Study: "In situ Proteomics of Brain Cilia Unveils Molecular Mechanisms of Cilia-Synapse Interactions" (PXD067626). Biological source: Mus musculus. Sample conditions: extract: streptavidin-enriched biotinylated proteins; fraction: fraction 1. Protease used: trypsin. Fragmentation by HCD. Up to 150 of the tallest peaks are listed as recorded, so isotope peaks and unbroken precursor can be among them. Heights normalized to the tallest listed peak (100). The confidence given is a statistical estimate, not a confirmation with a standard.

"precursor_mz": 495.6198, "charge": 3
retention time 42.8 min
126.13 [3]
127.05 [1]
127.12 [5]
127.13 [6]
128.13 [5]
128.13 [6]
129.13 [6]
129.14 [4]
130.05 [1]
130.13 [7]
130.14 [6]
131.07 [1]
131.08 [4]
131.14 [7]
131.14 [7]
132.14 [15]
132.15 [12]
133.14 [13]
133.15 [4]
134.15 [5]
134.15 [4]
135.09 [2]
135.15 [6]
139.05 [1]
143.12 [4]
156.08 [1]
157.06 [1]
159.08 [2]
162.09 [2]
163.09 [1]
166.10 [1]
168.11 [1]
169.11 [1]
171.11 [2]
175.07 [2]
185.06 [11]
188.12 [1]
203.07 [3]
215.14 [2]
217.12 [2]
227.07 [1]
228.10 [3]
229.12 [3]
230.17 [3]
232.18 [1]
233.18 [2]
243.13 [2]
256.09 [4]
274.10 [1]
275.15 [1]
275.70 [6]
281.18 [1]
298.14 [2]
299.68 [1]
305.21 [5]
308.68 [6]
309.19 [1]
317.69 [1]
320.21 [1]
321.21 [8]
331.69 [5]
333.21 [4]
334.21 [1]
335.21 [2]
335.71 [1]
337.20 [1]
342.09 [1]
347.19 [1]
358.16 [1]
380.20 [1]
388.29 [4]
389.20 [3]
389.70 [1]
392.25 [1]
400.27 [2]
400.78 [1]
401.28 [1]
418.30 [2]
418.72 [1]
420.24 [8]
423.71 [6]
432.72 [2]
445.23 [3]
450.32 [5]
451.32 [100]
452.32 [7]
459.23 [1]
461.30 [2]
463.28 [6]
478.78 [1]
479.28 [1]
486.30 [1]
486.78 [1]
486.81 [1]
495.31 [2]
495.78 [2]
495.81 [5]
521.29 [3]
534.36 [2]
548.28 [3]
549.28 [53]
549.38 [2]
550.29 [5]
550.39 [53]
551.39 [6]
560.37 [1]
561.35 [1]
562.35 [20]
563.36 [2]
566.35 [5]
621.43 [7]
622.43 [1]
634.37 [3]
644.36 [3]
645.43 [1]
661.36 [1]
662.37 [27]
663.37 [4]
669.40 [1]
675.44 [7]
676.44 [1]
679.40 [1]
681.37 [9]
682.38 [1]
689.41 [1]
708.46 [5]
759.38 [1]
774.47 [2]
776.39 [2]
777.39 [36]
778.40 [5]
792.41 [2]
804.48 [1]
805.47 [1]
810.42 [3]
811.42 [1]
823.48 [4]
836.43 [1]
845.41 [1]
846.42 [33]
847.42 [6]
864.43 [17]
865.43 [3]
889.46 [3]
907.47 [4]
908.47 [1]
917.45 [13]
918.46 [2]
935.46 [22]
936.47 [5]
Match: (+304.21)-DEIDSAVK(+304.21)
How sure: 0.99
PTMs: a TMTpro tag on the N-terminus and a TMTpro tag on K8
Molecular formula: C52[13C]14H111N11[15N]4O22
Monoisotopic mass: 1483.8379 Da
Error: -0.2 ppm
Matched intensity: 76%
Backbone bonds with an ion: 7 of 7
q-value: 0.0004
Species: Mus musculus
Measured neutral mass: 1483.838 Da
Ion assignments:
451.32  y1
549.28  b2
550.39  y2
777.39  b4
846.42  b5-H2O
662.37  b3
935.46  b6
864.43  b5
132.14  reporter
133.14  reporter
917.45  b6-H2O
132.15  reporter
185.06  int(DS-H2O)
420.24  b1
131.14  reporter
452.32  y1 isotope
621.43  y3
131.14  reporter
130.13  reporter
847.42  b5-H2O isotope
129.13  reporter
135.15  reporter
275.70  y2++
130.14  reporter
551.39  y2 isotope
127.13  reporter
128.13  reporter
127.12  reporter
708.46  y4
128.13  reporter
778.40  b4 isotope
134.15  reporter
550.29  b2 isotope
305.21  cleaved tag
936.47  b6 isotope
663.37  b3 isotope
129.14  reporter
133.15  reporter
143.12  int(AV-CO)
256.09  int(DSA-H2O)
823.48  y5
131.08  int(SA-CO)
134.15  reporter
907.47  a6
521.29  a2
229.12  int(ID)
203.07  int(DS)
634.37  a3
126.13  reporter
865.43  b5 isotope
644.36  b3-H2O
918.46  b6-H2O isotope
175.07  int(DS-CO)
243.13  int(EI)
159.08  int(SA)
215.14  int(EI-CO)
171.11  int(AV)
836.43  a5
759.38  b4-H2O
622.43  y3 isotope
358.16  int(EID)
392.25  a1
908.47  a6 isotope
274.10  int(DSA)